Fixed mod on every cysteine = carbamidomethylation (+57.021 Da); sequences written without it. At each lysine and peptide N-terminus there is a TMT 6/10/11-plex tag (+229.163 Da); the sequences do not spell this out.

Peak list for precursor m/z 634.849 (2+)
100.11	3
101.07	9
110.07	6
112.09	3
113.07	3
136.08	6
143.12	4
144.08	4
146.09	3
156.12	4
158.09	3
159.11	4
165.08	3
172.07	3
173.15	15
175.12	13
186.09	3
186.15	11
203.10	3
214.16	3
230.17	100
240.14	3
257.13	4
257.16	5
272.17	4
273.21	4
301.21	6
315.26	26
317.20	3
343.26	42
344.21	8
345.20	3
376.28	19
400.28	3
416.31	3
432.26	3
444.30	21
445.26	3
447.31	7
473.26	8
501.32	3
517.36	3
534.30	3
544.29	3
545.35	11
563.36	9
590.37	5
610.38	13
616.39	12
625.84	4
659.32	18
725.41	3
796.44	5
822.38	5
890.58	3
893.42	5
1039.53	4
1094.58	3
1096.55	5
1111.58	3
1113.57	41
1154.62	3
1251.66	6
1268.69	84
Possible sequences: {"NEADYAK": "high, 99%"}
Modifications: only the fixed ones | Theoretical neutral mass: 1267.6814 Da | Matched intensity: 46% | Cleavages seen: 6 of 6 | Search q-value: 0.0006 | From protein: Aminotransferase (asdA, Q0K7D7) | Peptide ends: one end was not made by the enzyme | Order not shown by the fragments: none
Assignments: [(136.08, "Imm-Y"), (230.17, "intact tag"), (344.21, "b_1"), (376.28, "y_1"), (445.26, "a_2"), (447.31, "y_2"), (473.26, "b_2"), (544.29, "b_3"), (610.38, "y_3"), (625.84, "prec-H2O++"), (659.32, "b_4"), (725.41, "y_4"), (796.44, "y_5"), (822.38, "b_5"), (893.42, "b_6"), (1268.69, "prec")]

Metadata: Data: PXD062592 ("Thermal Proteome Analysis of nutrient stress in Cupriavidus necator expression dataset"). The sample under study is from Cupriavidus necator H16. The sample: strain: H16; material: cells. Protease for the digest: trypsin. Instrument used: Q Exactive. Processing: isotope clusters collapsed and converted to charge 1; other peaks left as measured.